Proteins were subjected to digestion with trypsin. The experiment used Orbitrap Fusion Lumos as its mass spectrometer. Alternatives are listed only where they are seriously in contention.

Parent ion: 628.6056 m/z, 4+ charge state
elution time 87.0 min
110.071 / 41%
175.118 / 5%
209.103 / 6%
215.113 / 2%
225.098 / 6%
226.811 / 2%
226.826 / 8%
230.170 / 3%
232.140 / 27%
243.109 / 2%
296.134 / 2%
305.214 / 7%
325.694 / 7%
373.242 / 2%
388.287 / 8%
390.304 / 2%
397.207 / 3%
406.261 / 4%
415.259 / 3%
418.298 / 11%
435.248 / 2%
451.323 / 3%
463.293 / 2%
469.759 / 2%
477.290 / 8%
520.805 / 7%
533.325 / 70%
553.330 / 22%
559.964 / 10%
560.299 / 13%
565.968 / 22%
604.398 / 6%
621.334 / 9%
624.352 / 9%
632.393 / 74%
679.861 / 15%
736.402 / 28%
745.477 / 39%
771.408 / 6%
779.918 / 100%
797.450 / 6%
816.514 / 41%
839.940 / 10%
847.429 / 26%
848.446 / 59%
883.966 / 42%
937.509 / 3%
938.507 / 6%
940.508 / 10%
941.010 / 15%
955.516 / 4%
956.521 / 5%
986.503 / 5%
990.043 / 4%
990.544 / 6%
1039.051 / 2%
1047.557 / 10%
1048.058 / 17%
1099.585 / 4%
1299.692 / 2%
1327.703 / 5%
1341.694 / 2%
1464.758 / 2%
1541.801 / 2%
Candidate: [TMTpro]-IDVLAHSLNQLRPELFEGR
Est. probability: 0.99
Mods: a TMTpro tag on the N-terminus
Molecular formula: C106[13C]7H184N30[15N]2O32
Precursor error: +0.1 ppm
Precursor neutral mass: 2510.393 Da
Identified fragments:
  175.118 y1
  232.140 y2
  621.334 y5
  847.429 y7
  679.861 y11^2
  736.402 y12^2
  779.918 y13^2
  848.446 y14^2
  565.968 y14^3
  883.966 y15^2
  940.508 y16^2
  990.043 y17^2
  1047.557 y18^2
  418.298 b1
  533.325 b2
  632.393 b3
  745.477 b4
  816.514 b5
  477.290 b6^2
  520.805 b7^2
  215.113 y2-17
  986.503 y8-17
  1099.585 y9-17
  1341.694 y11-17
  1541.801 y13-17
  771.408 y13-17^2
  839.940 y14-17^2
  1039.051 y18-17^2
  390.304 a1
  604.398 a3
  624.352 precursor-17^4
  209.103 internal AH
  225.098 internal HS
  243.109 internal NQ
  296.134 internal AHS
  110.071 immonium H
  305.214 cleaved tag
  941.010 y16^2 M+1
  990.544 y17^2 M+1
  1048.058 y18^2 M+1